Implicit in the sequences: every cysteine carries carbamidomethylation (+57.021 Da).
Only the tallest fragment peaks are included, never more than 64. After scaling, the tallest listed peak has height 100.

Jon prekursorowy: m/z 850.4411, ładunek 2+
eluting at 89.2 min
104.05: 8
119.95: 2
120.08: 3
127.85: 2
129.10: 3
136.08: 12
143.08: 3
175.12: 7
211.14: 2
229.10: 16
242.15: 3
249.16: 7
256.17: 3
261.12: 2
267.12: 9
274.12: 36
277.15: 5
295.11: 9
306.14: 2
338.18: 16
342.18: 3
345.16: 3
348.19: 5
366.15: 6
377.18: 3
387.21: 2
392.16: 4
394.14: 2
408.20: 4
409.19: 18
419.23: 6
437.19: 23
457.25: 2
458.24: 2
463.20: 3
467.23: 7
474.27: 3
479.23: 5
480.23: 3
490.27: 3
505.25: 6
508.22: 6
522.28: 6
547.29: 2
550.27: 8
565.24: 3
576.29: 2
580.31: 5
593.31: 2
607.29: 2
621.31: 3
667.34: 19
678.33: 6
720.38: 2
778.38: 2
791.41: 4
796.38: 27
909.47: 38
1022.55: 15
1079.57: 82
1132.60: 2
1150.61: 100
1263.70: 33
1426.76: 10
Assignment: AAMYIAGLLESLEYR
Match confidence: very strong
Other contenders: -
Molecular formula: C77H122N18O23S
Monoisotopic mass: 1698.8651 Da
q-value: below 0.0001
Organism: Sulfurospirillum multivorans
Observed mass: 1698.868 Da
Matched peaks: 104.05 = immonium M, 136.08 = immonium Y, 143.08 = b2+, 175.12 = y1+, 242.15 = int. IAG, 249.16 = int. YI-CO, 267.12 = int. MY-CO, 274.12 = b3+, 277.15 = int. YI, 295.11 = int. MY, 338.18 = y2+, 348.19 = int. YIA, 366.15 = int. AMY, 408.20 = int. MYI, 409.19 = a4+, 437.19 = b4+, 467.23 = y3+, 479.23 = int. AMYI, 522.28 = a5+, 550.27 = b5+, 580.31 = y4+, 593.31 = a6+, 621.31 = b6+, 667.34 = y5+, 678.33 = b7+, 778.38 = y6-H2O+, 791.41 = b8+, 796.38 = y6+, 909.47 = y7+, 1022.55 = y8+, 1079.57 = y9+, 1132.60 = y10-H2O+, 1150.61 = y10+, 1263.70 = y11+, 1426.76 = y12+

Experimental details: The study's record names Sulfurospirillum multivorans and Sulfurospirillum cavolei NBRC 109482. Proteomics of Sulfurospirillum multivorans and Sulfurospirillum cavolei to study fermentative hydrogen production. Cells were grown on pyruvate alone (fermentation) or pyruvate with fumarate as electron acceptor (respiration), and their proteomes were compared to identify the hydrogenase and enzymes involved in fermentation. Sample conditions: material: cells; extract: crude extract, short SDS gel cleanup. For digestion, trypsin was used. The peptide ions were fragmented by HCD; the mass spectrometer was Orbitrap Fusion.